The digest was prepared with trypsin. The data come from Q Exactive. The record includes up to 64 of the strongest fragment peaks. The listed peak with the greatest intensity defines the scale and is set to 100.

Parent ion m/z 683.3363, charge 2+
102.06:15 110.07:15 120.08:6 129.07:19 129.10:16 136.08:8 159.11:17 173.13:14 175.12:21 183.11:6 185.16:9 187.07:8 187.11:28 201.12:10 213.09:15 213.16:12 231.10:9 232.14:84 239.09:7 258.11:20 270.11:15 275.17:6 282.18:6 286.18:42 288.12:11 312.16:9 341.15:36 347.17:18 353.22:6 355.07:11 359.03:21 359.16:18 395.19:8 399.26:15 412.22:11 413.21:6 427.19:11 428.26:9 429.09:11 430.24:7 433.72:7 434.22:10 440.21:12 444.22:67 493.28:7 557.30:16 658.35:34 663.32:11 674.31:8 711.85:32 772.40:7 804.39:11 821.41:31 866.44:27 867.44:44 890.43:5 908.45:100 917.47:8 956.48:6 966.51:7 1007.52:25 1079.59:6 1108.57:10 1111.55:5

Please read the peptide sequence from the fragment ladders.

From precursor m/z 683.3363 and charge 2+, the neutral mass comes to 1364.658 Da.

Reading from the C-terminal end, the y series starts at water plus a proton (19.018):
y1 175.12: +156.10 = R
y2 232.14: +57.02 = G
y3 347.17: +115.03 = a gap consistent with D
y4 444.22: +97.05 = P
y5 557.30: +113.08 = L/I
y6 658.35: +101.05 = T
y7 821.41: +163.06 = Y
y8 908.45: +87.04 = S
y9 1007.52: +99.07 = V
y10 1108.57: +101.05 = T
Gap from the last y ion to MH+: 257.10 = a gap that may be C(+57.02) + P, or E + Q (this step gives no order)

b series from the N-terminal end, starting value H+ (1.007):
b(n) 129.07: +128.06 = a gap that may be Q, or A + G (this step gives no order)
b(n) 258.11: +129.04 = E
b(n) 359.16: +101.05 = T

Together the steps give [128.06 Da]ETVSYTLP[115.03 Da]GR, with each open stretch written as its mass. Any L could be I.

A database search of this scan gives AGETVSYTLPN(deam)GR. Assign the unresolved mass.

The gap of 128.06 is AG, calculated 128.059.
The gap of 115.03 is N(deam), calculated 115.027.
Peptide mass: 1364.657 Da (calculated).

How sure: 0.99
Interpreted peaks: {"102.06": "Imm-E", "129.07": "b2", "136.08": "Imm-Y", "159.11": "internal VS-CO", "173.13": "internal TV-CO", "175.12": "y1", "183.11": "internal TV-H2O", "187.07": "internal GE", "187.11": "internal VS", "201.12": "internal TV", "213.09": "internal PN(deam)", "231.10": "internal ET", "232.14": "y2", "258.11": "b3", "270.11": "internal PN(deam)G", "288.12": "internal GET", "341.15": "b4-H2O", "347.17": "y3", "359.16": "b4", "427.19": "y4-NH3", "440.21": "b5-H2O", "444.22": "y4", "557.30": "y5", "658.35": "y6", "804.39": "y7-NH3", "821.41": "y7", "908.45": "y8", "1007.52": "y9", "1108.57": "y10"}